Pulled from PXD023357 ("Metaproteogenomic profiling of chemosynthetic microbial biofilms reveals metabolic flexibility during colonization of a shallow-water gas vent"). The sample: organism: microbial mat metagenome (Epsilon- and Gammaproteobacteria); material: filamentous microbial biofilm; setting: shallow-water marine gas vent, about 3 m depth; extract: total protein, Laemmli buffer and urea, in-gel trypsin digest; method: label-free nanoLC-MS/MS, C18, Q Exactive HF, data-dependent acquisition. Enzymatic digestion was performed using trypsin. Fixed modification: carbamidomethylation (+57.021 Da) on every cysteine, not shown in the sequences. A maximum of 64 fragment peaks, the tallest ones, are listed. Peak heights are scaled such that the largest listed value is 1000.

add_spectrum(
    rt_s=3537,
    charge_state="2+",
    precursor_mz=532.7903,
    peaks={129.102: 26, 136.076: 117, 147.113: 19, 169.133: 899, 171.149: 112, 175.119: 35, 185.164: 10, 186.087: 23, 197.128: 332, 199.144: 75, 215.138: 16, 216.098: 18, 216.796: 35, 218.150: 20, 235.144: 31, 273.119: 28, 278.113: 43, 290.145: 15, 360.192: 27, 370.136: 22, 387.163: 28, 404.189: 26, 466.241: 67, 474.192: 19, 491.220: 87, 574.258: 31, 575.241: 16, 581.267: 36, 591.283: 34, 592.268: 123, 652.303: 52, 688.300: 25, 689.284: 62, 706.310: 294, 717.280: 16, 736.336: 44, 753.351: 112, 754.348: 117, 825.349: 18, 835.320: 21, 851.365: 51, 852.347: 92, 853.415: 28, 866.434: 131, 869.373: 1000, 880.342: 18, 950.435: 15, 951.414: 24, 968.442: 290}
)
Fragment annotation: 136.076 immonium Y, 171.149 a2, 175.119 y1, 199.144 b2, 466.241 y4, 581.267 y5, 652.303 y6, 753.351 y7, 866.434 y8
Top hit: VVITADGAYR (near certain, 99%)
Modifications: none; Calculated monoisotopic mass: 1063.5662 Da; Intensity explained: 15%; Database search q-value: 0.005; Measured neutral mass: 1063.566 Da; Residues the ladder does not order: G7-Y9